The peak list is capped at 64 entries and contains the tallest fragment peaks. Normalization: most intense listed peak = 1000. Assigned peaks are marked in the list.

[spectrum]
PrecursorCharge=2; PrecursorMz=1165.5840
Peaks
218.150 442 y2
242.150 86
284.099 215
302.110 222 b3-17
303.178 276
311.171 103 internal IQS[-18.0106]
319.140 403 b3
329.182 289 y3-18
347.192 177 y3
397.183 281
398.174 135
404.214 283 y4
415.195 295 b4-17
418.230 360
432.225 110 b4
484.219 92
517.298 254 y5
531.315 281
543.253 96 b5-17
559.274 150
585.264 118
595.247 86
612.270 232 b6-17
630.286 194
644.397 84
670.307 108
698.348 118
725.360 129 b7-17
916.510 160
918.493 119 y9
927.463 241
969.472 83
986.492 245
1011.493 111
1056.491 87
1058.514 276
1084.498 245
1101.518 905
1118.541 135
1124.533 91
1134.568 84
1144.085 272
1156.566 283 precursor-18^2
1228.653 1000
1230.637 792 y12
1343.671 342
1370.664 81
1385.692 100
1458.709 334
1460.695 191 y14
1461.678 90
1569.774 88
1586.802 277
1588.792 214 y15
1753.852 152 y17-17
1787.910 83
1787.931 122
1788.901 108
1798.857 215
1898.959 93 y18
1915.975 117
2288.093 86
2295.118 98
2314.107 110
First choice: NGFIQS[-18.0106]LKDDPSQSTNVLGEAK
How sure: outside chance, 35%
Next best: n/a
Precursor neutral mass: 2329.153 Da

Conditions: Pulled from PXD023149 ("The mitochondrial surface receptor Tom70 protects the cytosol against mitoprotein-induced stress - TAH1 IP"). The sample material stems from Saccharomyces cerevisiae. The sample was digested using trypsin. Run on Q Exactive HF. Fragments with a clear isotope pattern were recalculated as singly charged ions.